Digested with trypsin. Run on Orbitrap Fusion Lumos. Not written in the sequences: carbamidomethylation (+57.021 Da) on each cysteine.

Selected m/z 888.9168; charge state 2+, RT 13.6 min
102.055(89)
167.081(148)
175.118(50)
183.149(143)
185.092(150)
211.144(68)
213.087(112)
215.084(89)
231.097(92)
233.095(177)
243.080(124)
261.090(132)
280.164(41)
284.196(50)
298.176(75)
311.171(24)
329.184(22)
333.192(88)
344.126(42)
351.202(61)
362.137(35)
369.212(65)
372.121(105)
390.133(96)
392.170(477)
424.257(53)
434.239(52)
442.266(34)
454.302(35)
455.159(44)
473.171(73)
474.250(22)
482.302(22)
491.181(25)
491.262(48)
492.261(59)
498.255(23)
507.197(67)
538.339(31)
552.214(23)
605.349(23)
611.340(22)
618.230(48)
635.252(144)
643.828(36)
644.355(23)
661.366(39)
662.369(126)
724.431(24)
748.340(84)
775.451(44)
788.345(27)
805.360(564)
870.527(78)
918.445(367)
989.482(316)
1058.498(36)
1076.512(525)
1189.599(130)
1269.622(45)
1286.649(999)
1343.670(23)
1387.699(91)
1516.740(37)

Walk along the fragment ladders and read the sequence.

The 2+ precursor at m/z 888.9168 corresponds to a neutral mass of 1775.819 Da.

We read the y series from the C-terminus, starting from water plus a proton (19.018):
y1 175.118: +156.100 = R
y3 392.170: +217.052 = maybe C(+57.02) + G; order not shown
y4 507.197: +115.027 = D
y5 635.252: +128.055 = Q
y6 748.340: +113.088 = L/I
y7 805.360: +57.020 = G
y8 918.445: +113.085 = L/I
y9 989.482: +71.037 = A
y10 1076.512: +87.030 = S
y11 1189.599: +113.087 = L/I
y12 1286.649: +97.050 = P
y13 1387.699: +101.050 = T
y14 1516.740: +129.041 = E
From the last y ion to the intact peptide (MH+): 260.09 = maybe E + M; order not shown

From a start of one proton (1.007), the b ions read from the N-terminal end:
b2 261.090: +260.083 = maybe E + M; order not shown
b3 390.133: +129.043 = E
b4 491.181: +101.048 = T
b 788.345: +297.164 = an open gap

So far the sequence reads <260.083>ETPLSALGLQD<217.052>R, with masses in place of the unread parts. Each L may be isoleucine.

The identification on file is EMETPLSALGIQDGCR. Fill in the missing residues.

Gap 260.083 -> EM (260.083)
Gap 217.052 -> GC(cam) (217.052)
Total: 1775.818 Da calculated, 1775.819 Da from the precursor.

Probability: 0.99
Identified fragments: {"a1": 102.055, "y1": 175.118, "internal PL-CO": 183.149, "internal PL": 211.144, "internal ET-H2O": 213.087, "internal ET": 231.097, "a2": 233.095, "b2-H2O": 243.080, "b2": 261.090, "internal PLS-H2O": 280.164, "internal LGI": 284.196, "internal PLS": 298.176, "a3": 362.137, "internal PLSA": 369.212, "b3-H2O": 372.121, "b3": 390.133, "y3": 392.170, "b4-H2O": 473.171, "b4": 491.181, "y4": 507.197, "y5-NH3": 618.230, "y5": 635.252, "y12++": 643.828, "y6": 748.340, "b7": 788.345, "y7": 805.360, "y8": 918.445, "y9": 989.482, "y10-H2O": 1058.498, "y10": 1076.512, "y11": 1189.599, "y12-NH3": 1269.622, "y12": 1286.649, "y13": 1387.699, "y14": 1516.740}